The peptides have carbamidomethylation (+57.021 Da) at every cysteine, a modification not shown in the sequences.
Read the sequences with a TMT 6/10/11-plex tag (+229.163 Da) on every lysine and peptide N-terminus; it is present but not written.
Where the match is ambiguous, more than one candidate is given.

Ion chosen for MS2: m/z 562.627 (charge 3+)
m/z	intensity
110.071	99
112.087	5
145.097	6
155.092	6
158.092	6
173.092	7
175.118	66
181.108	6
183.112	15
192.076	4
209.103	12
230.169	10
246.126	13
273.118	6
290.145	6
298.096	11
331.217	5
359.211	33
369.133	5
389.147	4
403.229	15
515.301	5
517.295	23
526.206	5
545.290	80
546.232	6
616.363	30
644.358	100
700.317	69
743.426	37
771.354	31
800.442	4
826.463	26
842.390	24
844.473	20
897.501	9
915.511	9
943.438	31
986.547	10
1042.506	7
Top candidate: EWVVTAAHCIDR
Confidence: 0.99
Modifications: only the fixed ones | Intensity explained: 95% | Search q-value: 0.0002 | From protein: Peptidase S1 domain-containing protein (NEMVEDRAFT_v1g85993, A7RLC0) | Location: 45-56 | Species: Nematostella vectensis | Residues the ladder does not order: H8-C9
Labelled peaks:
110.071	99	Imm-H
112.087	5	Imm-R-NH3
145.097	6	int. TA-CO
155.092	6	n/a
158.092	6	y1-NH3
173.092	7	int. TA
175.118	66	y1
181.108	6	int. AH-CO
183.112	15	n/a
192.076	4	n/a
209.103	12	int. AH
230.169	10	cleaved tag
246.126	13	n/a
273.118	6	y2-NH3
290.145	6	y2
298.096	11	int. HC
331.217	5	a1
359.211	33	b1
369.133	5	int. AHC
389.147	4	int. CID
403.229	15	y3
515.301	5	n/a
517.295	23	a2
526.206	5	int. HCID
545.290	80	b2
546.232	6	y4-NH3
616.363	30	a3
644.358	100	b3
700.317	69	y5
743.426	37	b4
771.354	31	y6
800.442	4	n/a
826.463	26	b5-H2O
842.390	24	y7
844.473	20	b5
897.501	9	b6-H2O
915.511	9	b6
943.438	31	y8
986.547	10	b7
1042.506	7	y9

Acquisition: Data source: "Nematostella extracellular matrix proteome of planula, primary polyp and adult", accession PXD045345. The sample was obtained from Nematostella vectensis. Protease used: trypsin. Instrument | Q Exactive.